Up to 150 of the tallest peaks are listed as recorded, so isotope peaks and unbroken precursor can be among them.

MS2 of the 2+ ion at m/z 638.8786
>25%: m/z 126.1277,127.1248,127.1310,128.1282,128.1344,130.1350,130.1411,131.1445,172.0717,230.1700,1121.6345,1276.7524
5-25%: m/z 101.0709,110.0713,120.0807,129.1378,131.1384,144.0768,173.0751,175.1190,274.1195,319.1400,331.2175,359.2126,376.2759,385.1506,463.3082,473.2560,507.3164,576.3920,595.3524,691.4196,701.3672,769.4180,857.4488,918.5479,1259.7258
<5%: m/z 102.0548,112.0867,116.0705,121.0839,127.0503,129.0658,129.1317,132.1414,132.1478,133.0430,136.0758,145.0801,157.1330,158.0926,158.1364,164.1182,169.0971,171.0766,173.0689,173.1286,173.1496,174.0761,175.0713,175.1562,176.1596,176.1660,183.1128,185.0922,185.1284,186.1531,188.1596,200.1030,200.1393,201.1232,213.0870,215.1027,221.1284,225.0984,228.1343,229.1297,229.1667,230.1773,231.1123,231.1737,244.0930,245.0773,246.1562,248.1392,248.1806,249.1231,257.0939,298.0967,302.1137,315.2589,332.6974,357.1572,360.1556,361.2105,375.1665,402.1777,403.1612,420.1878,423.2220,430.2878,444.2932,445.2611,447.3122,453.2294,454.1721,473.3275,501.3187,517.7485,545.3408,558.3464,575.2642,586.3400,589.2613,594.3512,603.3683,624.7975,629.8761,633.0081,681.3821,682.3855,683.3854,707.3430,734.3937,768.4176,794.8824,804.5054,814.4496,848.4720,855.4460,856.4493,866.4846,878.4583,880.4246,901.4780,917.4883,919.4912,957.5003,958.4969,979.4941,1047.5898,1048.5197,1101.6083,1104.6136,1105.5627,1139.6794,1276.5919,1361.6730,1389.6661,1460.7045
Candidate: (+229.16)-ENLDISK(+229.16)
Probability: 0.45
Alternatives: (+229.16)-ENIDLSK(+229.16) (prob. 0.25); (+229.16)-ENLDLSK(+229.16) (prob. 0.25)
Leucine and isoleucine cannot be told apart here.
Fragment annotation for the first candidate: 376.2759 -> y1 | 463.3082 -> y2 | 576.3920 -> y3 | 691.4196 -> y4 | 804.5054 -> y5 | 918.5479 -> y6 | 359.2126 -> b1 | 473.2560 -> b2 | 586.3400 -> b3 | 701.3672 -> b4 | 814.4496 -> b5 | 901.4780 -> b6 | 331.2175 -> a1 | 445.2611 -> a2 | 558.3464 -> a3 | 629.8761 -> parent-H2O++ | 1276.7524 -> parent | 102.0548 -> imm E | 230.1700 -> whole tag | 126.1277 -> tag reporter | 127.1248 -> tag reporter | 127.1310 -> tag reporter | 128.1282 -> tag reporter | 128.1344 -> tag reporter | 129.1317 -> tag reporter | 129.1378 -> tag reporter | 130.1350 -> tag reporter | 130.1411 -> tag reporter | 131.1384 -> tag reporter | 131.1445 -> tag reporter | 132.1414 -> tag reporter M+1 | 132.1478 -> tag reporter M+1 | 231.1737 -> whole tag M+1

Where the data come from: The sample was obtained from Homo sapiens. Recorded for this sample: material: esophageal biopsy; multiplexed: Barrett's esophagus, paired adjacent normal and non-Barrett's control biopsies. Proteolysis: trypsin. Instrument = Q Exactive HF-X. Charge deconvolution was applied to those fragments whose charge was readable.